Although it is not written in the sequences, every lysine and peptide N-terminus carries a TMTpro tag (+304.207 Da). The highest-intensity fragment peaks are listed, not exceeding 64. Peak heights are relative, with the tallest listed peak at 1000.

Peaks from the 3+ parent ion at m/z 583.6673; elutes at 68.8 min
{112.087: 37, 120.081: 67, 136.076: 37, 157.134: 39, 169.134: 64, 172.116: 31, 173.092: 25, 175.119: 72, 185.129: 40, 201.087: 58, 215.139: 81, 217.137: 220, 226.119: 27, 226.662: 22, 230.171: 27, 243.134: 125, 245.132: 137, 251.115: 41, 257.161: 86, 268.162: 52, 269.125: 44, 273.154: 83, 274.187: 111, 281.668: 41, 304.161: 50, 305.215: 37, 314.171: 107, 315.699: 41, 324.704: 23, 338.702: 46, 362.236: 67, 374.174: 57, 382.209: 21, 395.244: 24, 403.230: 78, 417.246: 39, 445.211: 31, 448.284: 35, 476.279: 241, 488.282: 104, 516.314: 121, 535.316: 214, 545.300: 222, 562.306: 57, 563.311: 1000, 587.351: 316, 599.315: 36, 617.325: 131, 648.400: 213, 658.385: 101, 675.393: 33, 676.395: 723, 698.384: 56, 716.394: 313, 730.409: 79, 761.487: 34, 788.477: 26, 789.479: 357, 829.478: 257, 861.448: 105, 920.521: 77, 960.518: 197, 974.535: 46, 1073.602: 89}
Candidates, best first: {"GNSIIMLEALERV": "99%"}
Modifications: only the fixed ones | Chemical formula: C70[13C]7H134N18[15N]2O23S | Calculated mass: 1747.9827 Da | Precursor error: -1.5 ppm | Share of listed intensity explained: 80% | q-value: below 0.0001 | Neutral mass: 1747.980 Da | Order not fixed by the main ion series: R12-V13
Fragment annotation: 274.187 y2, 403.230 y3, 516.314 y4, 587.351 y5, 716.394 y6, 829.478 y7, 960.518 y8, 1073.602 y9, 362.236 b1, 476.279 b2, 563.311 b3, 676.395 b4, 789.479 b5, 920.521 b6, 257.161 y2-NH3, 698.384 y6-H2O, 545.300 b3-H2O, 658.385 b4-H2O, 448.284 a2, 535.316 a3, 648.400 a4, 761.487 a5, 157.134 int(AL-CO), 173.092 int(EA-CO), 185.129 int(AL), 201.087 int(EA), 215.139 int(LE-CO), 217.137 int(IM-CO), 243.134 int(LE), 245.132 int(IM), 314.171 int(LEA), 374.174 int(MLE), 445.211 int(MLEA), 112.087 immonium R-NH3, 305.215 cleaved tag

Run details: The biological source of the sample is Homo sapiens. Sample details: strain: LNCaP; material: nuclear lysate. Digestion: trypsin. Precursors were fragmented using HCD; instrument: Orbitrap Exploris 480.